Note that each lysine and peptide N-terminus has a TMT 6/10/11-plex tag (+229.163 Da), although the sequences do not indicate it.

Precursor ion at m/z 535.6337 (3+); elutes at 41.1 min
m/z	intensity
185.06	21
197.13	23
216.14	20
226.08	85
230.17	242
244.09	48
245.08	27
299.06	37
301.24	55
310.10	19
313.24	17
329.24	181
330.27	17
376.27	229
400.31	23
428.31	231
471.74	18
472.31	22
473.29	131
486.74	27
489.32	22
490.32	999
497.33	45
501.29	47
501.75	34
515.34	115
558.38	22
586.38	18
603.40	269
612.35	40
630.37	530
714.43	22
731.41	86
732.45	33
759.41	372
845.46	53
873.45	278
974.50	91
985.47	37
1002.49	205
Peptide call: VVSDENEINK, 99%
Elemental formula: C63[13C]8H119N15[15N]2O24
Share of listed intensity explained: 93%
Bond coverage: 9 of 9
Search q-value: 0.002
Protein: Stretchin-Mlck, isoform U (Strn-Mlck, A0A0B4KG35)
Position in protein: 1009-1018
Species: Drosophila melanogaster
Observed mass: 1603.879 Da
Fragment matches:
y_1 376.27
y_2 490.32
y_3 603.40
y_4 732.45
b_1 329.24
b_2 428.31
b_3 515.34
b_4 630.37
b_5 759.41
b_6 873.45
b_7 1002.49
y_2-H2O 472.31
y_2-NH3 473.29
y_3-NH3 586.38
y_4-H2O 714.43
b_3-H2O 497.33
b_4-H2O 612.35
b_7-NH3 985.47
a_1 301.24
a_2 400.31
a_5 731.41
a_6 845.46
a_7 974.50
int(EN-H2O) 226.08
int(EN) 244.09
int(DE) 245.08
cleaved tag 230.17

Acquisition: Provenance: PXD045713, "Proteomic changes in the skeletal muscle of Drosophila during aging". Origin (species): Drosophila melanogaster. Sample conditions: run type: fraction series; strain: w1118; material: thorax (skeletal muscle), male; mixed conditions: age 1 week and 8 weeks; fraction: 5. The proteins underwent trypsin digestion. Mass spectrometer Orbitrap Fusion, fragmentation HCD.